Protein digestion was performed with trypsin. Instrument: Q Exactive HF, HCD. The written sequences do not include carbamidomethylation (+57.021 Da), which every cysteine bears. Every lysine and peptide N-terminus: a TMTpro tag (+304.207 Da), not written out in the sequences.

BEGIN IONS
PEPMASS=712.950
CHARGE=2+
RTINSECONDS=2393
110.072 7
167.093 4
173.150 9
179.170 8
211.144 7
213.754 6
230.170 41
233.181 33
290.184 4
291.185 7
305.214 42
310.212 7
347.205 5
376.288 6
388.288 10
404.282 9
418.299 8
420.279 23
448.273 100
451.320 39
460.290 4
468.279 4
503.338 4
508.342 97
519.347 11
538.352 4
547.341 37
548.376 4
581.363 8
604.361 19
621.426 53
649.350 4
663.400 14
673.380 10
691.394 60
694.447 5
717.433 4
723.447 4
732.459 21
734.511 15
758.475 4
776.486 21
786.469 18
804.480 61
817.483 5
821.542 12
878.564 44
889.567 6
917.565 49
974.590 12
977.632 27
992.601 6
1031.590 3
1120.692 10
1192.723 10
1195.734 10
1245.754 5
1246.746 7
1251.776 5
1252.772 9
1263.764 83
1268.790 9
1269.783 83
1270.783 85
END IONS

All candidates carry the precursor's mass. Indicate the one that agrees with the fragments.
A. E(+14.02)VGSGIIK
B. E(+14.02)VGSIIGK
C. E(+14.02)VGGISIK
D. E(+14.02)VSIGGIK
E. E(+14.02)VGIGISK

The answer is B. Matched ions (b and y): 10 for A, 14 for B, 8 for C, 8 for D and 10 for E.

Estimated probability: 0.90
Labelled peaks: 305.214 = cleaved tag; 420.279 = a_1; 448.273 = b_1; 451.320 = y_1; 508.342 = y_2; 519.347 = a_2; 547.341 = b_2; 604.361 = b_3; 621.426 = y_3; 663.400 = a_4; 673.380 = b_4-H2O; 691.394 = b_4; 734.511 = y_4; 776.486 = a_5; 786.469 = b_5-H2O; 804.480 = b_5; 821.542 = y_5; 878.564 = y_6; 889.567 = a_6; 917.565 = b_6; 974.590 = b_7; 977.632 = y_7